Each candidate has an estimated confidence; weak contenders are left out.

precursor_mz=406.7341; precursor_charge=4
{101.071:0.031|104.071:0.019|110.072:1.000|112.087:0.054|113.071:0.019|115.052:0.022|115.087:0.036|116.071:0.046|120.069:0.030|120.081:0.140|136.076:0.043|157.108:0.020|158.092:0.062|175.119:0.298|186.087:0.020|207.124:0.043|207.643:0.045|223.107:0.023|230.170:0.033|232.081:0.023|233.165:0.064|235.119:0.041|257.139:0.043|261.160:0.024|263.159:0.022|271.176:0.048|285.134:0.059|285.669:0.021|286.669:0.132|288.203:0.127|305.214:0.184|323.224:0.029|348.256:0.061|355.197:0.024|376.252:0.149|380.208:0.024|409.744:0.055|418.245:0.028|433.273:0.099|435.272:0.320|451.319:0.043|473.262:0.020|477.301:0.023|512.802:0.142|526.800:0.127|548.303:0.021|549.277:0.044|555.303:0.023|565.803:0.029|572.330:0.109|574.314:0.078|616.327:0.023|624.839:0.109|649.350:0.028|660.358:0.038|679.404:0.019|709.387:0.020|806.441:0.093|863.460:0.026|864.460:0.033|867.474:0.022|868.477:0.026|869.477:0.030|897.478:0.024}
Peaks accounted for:
  175.12 y1
  288.20 y2
  435.27 y3
  572.33 y4
  286.67 y4++
  709.39 y5
  355.20 y5++
  806.44 y6
  574.31 y9++
  624.84 y10++
  376.25 b1
  477.30 b2
  409.74 b5++
  526.80 b7++
  157.11 y1-H2O
  158.09 y1-NH3
  271.18 y2-NH3
  418.25 y3-NH3
  555.30 y4-NH3
  473.26 y7-NH3++
  565.80 y9-NH3++
  616.33 y10-NH3++
  348.26 a1
  186.09 int(GQ)
  207.12 int(PH-CO)
  233.17 int(FL-CO)
  235.12 int(PH)
  257.14 int(HF-CO)
  261.16 int(FL)
  285.13 int(HF)
  101.07 Q immonium
  110.07 H immonium
  112.09 R-NH3 immonium
  120.08 F immonium
  305.21 tag ion
Interpretation: [+304.2071]-ATGQRPHHFLR, 0.99
Chemical formula: C66[13C]7H115N23[15N]2O17 | Theoretical neutral mass: 1622.9078 Da | Precursor mass error: -0.3 ppm | Intensity explained: 78% | Bonds covered: 8 of 10 | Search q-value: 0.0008 | From protein: Tryptophan--tRNA ligase, cytoplasmic (WARS1, P23381) | Taxon: Homo sapiens | Residues whose order the peaks leave open: G3-R5

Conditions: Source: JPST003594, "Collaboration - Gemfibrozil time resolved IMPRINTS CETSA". Sample source (organism): Homo sapiens. Time-resolved IMPRINTS-CETSA (thermal shift proteomics) study of PC3 prostate cancer cells treated with 1 mM gemfibrozil, to find proteins whose thermal stability changes over time after treatment. DMSO control and four treatment times (30 min, 2 h, 6 h, 12 h) in three biological replicates were TMT16-multiplexed per heating temperature and fractionated before LC-MS. Conditions of this sample: strain: PC3; fraction: 7. The protein sample was treated with trypsin for digestion. The measurements used Q Exactive as the mass spectrometer and HCD for fragmentation.